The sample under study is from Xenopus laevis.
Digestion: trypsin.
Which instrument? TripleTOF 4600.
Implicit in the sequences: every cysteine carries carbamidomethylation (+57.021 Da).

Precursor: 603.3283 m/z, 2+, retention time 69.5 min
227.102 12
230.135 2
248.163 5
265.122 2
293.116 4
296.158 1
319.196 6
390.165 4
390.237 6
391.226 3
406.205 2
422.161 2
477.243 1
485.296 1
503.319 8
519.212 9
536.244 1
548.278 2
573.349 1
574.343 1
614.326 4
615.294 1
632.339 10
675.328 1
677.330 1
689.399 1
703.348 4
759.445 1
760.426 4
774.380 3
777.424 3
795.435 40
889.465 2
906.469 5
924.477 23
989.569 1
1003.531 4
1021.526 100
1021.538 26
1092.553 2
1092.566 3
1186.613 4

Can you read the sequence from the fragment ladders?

The precursor is at m/z 603.3283, its charge is 2+, and its neutral mass is 1204.642 Da.

The y ladder begins at 19.018 (water plus a proton) and is read from the C-terminus:
y2 248.163: +229.145 = a mass that would fit K + T
y3 319.196: +71.033 = A
y4 390.237: +71.041 = A
y5 503.319: +113.082 = L/I
y7 795.435: +292.116 = a mass that would fit E + Y
y8 924.477: +129.042 = E
y9 1021.526: +97.049 = P
y10 1092.553: +71.027 = A
Intact peptide (MH+) less the final y ion: 113.10 = L/I

So far the sequence reads LAPE(292.116 Da)LAA(229.145 Da), with masses in place of the unread parts. Each L may be isoleucine.

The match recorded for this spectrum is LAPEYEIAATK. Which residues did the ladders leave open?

292.116 Da is YE, whose residues add up to 292.106.
229.145 Da is TK, whose residues add up to 229.143.
Calculated mass 1204.634 Da; observed 1204.642 Da.

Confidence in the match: secure, 99%
Peak labels: int PE (227.102), y2 (248.163), int EY-CO (265.122), int EY (293.116), y3 (319.196), y4 (390.237), int EYE (422.161), y5 (503.319), int PEYE (519.212), y7-H2O (777.424), y7 (795.435), y8-H2O (906.469), y8 (924.477), y9-H2O (1003.531), y9 (1021.526), y10 (1092.553)